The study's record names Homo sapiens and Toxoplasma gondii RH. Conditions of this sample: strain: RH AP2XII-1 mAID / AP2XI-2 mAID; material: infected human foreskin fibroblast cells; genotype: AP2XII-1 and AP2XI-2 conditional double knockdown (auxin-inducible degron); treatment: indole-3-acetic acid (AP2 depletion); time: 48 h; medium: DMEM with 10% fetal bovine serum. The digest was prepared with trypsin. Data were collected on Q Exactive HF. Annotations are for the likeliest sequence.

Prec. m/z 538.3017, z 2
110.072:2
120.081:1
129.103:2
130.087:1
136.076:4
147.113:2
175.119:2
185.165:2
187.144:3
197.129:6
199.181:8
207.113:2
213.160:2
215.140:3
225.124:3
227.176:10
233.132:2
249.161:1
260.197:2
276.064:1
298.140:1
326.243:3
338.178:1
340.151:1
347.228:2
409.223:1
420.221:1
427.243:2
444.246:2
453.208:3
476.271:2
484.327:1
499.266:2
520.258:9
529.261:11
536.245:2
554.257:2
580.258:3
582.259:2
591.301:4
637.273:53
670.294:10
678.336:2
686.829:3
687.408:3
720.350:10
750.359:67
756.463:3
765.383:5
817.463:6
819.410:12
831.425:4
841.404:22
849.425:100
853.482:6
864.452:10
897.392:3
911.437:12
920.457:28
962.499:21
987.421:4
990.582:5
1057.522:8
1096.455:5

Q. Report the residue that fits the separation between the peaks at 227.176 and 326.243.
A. The match is valine (V): gap 99.067, residue mass 99.068.

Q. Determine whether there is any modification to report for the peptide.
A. Yes - carbamidomethylation on C6.

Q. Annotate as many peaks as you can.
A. 175.119 -> y1 +R; 420.221 -> y4 +GTS; 637.273 -> y6 +GC(+57.02); 750.359 -> y7 +L; 849.425 -> y8 +V; 227.176 -> b2 +IL; 326.243 -> b3 +V; 199.181 -> a2; 185.165 -> internal LV-CO; 213.160 -> internal LV

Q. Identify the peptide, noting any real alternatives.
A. ILVLGC(+57.02)GTSR, secure, 99%

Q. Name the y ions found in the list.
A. y1, y4, y6, y7 and y8.

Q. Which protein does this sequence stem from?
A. Methyltransferase-like protein1 (BN1205_094150, B9PJM6, Toxoplasma gondii), residues 45 to 54.

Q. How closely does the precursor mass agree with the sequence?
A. The computed m/z is 538.3001; the error is therefore +3.0 ppm.

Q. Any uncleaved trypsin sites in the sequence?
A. Missed cleavages: none.